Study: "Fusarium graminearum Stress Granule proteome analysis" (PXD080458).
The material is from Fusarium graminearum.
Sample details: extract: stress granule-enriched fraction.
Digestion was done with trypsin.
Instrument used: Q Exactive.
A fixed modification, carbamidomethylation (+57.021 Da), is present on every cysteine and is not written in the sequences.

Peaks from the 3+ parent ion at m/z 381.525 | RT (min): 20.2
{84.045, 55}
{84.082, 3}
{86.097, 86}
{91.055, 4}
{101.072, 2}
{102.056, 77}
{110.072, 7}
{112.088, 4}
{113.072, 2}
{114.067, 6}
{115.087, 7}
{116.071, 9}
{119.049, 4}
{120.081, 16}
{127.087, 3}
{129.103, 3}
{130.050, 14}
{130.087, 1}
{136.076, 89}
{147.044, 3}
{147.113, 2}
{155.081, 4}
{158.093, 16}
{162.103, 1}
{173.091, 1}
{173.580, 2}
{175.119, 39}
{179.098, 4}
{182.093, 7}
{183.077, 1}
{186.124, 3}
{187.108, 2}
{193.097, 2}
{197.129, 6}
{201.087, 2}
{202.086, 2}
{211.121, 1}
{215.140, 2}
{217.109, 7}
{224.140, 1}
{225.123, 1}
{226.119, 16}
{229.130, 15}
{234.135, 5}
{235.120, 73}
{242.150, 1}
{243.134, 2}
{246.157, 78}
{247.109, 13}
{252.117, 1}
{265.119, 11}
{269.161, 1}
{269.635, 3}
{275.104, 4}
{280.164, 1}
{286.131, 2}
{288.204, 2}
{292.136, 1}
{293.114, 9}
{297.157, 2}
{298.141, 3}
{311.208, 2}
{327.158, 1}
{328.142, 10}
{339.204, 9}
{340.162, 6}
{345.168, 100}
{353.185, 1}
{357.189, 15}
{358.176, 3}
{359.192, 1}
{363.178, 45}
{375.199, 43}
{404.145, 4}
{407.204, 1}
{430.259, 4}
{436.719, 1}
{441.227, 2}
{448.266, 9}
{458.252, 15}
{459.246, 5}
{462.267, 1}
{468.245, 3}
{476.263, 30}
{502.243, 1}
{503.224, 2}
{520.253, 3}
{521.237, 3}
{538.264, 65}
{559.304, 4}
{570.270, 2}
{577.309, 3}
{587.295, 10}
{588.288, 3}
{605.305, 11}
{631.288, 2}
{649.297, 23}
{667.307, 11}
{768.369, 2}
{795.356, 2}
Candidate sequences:
1) HPQLEYEAR: 99%
Calculated monoisotopic mass: 1141.5516 Da; Protein's organism: Gibberella zeae; Observed mass: 1141.553 Da
Annotation:
345.168  b_3-H2O
136.076  Y immonium
86.097  L/I immonium
246.157  y_2
102.056  E immonium
235.120  b_2
538.264  y_4
84.045  E-H2O immonium
363.178  b_3
375.199  y_3
175.119  y_1
476.263  b_4
649.297  y_5-H2O
158.093  y_1-NH3
226.119  int. PQ
458.252  b_4-H2O
229.130  y_2-NH3
357.189  y_3-H2O
667.307  y_5
605.305  b_5
265.119  int. EY-CO
587.295  b_5-H2O
339.204  int. PQL
293.114  int. EY
448.266  a_4
110.072  H immonium
182.093  b_3(2+)
217.109  b_2-H2O
112.088  R-NH3 immonium
179.098  y_3-H2O(2+)
275.104  int. EY-H2O
521.237  y_4-NH3
468.245  int. PQLE
358.176  y_3-NH3
269.635  y_4(2+)
520.253  y_4-H2O
577.309  a_5
201.087  int. EA
243.134  int. LE
215.140  int. LE-CO
101.072  Q immonium
173.580  b_3-NH3(2+)
768.369  b_6
183.077  int. EA-H2O
242.150  int. QL
225.123  int. LE-H2O
173.091  int. EA-CO